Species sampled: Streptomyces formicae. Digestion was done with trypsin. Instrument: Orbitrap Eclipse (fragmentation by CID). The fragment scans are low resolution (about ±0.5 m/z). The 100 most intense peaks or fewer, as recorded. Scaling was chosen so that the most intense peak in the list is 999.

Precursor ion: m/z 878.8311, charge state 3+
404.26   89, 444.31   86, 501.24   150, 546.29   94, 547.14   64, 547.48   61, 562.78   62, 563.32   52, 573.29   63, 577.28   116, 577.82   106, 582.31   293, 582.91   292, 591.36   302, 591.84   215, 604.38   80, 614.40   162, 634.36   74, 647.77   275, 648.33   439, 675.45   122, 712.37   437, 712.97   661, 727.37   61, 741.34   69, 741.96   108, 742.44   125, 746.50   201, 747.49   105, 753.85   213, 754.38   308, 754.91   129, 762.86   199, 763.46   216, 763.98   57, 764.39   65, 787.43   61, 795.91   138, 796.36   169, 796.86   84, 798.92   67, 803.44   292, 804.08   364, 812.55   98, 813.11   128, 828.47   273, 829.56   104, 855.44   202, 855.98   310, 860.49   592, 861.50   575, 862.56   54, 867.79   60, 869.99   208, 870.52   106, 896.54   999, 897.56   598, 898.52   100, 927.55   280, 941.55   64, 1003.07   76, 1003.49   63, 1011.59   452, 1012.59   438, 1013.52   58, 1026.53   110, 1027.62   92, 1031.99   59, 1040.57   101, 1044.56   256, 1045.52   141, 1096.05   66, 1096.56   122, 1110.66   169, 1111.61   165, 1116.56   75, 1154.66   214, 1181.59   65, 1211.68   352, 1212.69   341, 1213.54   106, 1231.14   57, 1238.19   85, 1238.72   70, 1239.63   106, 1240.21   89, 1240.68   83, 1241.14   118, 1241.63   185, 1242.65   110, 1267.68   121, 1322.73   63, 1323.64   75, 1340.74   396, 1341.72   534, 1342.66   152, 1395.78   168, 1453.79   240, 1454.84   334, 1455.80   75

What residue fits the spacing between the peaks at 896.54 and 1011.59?
It works out to 115.05, which fits aspartate (D) (residue mass 115.03).

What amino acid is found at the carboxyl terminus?
R = arginine.

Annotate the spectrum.
444.31 y4, 573.29 y5 +E, 896.54 y8 +PII, 1011.59 y9 +D, 1110.66 y10 +V, 1211.68 y11 +T, 1340.74 y12 +E, 1453.79 y13 +L, 727.37 y13++, 795.91 y14++ +H, 404.26 b1 +[+304.2071]-V, 604.38 b3 +SL, 675.45 b4 +A, 746.50 b5 +A, 860.49 b6 +N, 1044.56 b8 +PS, 1181.59 b9 +H, 591.36 b9++, 712.37 b11++ +LE, 762.86 b12++ +T, 812.55 b13++ +V, 869.99 b14++ +D, 1096.56 b18++, 1231.14 b21++ +GIV, 1322.73 y12-H2O, 753.85 b12-H2O++, 803.44 b13-H2O++, 648.33 b10++ or y18-H2O+++, 747.49 b5 isotope, 897.56 y8 isotope, 1045.52 b8 isotope

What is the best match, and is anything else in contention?
  [+304.2071]-VSLAANPSHLETVDPIIEGIVR: confident

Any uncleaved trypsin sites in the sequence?
No missed sites.